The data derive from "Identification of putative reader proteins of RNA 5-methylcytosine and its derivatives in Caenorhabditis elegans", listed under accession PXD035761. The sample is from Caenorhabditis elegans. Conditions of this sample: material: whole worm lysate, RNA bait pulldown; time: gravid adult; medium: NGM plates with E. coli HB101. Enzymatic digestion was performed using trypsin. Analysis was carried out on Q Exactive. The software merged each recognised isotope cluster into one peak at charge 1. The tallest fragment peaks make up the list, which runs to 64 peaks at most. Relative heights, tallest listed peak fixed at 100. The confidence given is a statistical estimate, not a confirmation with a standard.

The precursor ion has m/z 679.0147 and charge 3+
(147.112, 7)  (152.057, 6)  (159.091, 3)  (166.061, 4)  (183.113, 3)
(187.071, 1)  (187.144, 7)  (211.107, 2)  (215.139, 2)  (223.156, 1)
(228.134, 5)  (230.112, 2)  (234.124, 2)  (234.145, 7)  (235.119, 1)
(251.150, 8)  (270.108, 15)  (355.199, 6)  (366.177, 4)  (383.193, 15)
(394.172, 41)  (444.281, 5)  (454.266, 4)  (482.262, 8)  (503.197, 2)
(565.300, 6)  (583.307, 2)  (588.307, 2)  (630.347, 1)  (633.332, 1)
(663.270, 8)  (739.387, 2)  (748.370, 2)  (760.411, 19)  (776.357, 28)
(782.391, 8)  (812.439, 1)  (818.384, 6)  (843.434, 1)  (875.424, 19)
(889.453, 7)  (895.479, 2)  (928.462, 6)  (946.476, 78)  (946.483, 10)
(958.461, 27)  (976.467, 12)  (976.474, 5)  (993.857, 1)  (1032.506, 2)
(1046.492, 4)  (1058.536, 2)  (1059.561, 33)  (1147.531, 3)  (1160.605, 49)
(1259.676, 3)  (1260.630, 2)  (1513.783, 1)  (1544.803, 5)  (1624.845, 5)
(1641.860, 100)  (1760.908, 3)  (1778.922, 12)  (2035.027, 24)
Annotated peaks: y1 147.112; int(GE) 187.071; int(TI-CO) 187.144; int(TI) 215.139; int(IH-CO) 223.156; y2 234.145; int(HP) 235.119; int(IH) 251.150; int(PGD) 270.108; a3 366.177; int(PGDL) 383.193; b3 394.172; y4 444.281; int(PGDLV) 482.262; int(PGDLVT) 583.307; y11^2 630.347; b6 663.270; y6 760.411; b7 776.357; b8 875.424; y7 889.453; y8-H2O 928.462; y8 946.476; b9-H2O 958.461; b9 976.474; y9 1059.561; y10 1160.605; y11 1259.676; y14 1544.803; y15-NH3 1624.845; y15 1641.860; y16-H2O 1760.908; y16 1778.922; p 2035.027
ID: (fo)-DIHPGDLVTIGEC(cam)RPLSK, probability 0.85 / something else, probability 0.15
PTMs: formylation on the N-terminus and carbamidomethylation on C13
Mass error: +0.9 ppm
Explained intensity: 84%
Cleavages seen: 13 of 17
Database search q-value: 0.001
Taxon: Caenorhabditis elegans
Residues the ladder does not order: D1-I2, G5-D6, C13-R14, P15-L16